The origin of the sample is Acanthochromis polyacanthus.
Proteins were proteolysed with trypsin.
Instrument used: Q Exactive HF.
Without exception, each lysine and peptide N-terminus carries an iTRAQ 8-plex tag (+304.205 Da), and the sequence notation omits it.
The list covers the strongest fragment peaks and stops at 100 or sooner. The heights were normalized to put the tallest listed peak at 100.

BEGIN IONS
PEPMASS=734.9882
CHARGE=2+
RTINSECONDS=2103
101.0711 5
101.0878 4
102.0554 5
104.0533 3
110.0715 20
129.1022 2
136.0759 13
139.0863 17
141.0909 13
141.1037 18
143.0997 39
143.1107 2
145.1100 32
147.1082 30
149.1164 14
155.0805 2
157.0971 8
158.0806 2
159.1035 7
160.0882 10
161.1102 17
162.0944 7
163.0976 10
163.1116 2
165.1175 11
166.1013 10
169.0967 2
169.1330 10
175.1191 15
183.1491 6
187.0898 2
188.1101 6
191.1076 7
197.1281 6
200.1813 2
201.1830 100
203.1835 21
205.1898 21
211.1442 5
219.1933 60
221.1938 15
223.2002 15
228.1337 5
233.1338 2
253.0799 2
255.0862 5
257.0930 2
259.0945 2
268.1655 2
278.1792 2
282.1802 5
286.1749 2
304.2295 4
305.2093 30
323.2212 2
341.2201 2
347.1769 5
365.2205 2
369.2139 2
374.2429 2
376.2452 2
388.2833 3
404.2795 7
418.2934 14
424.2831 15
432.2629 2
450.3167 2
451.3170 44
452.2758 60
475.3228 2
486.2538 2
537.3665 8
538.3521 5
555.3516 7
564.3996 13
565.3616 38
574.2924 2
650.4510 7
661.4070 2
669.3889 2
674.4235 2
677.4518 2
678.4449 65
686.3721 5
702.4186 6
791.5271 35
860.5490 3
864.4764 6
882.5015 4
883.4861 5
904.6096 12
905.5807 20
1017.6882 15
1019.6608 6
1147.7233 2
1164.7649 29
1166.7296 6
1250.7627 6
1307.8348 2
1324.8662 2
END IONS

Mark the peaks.
451.32 y1 | 564.40 y2 | 904.61 y5 | 1017.69 y6 | 452.28 b1 | 565.36 b2 | 678.44 b3 | 791.53 b4 | 905.58 b5 | 661.41 y3-NH3 | 424.28 a1 | 537.37 a2 | 650.45 a3 | 305.21 tag ion

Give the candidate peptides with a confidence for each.
1. FLLINLK (prob. 98%)

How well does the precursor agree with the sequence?
Error -1.4 ppm vs. calculated m/z 734.9892.

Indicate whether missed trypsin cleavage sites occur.
The peptide contains none.

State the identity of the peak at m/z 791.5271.
m/z 791.5271 corresponds to b4, i.e. the first 4 residues (FLLI), charge 1+.

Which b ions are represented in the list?
b1, b2, b3, b4 and b5.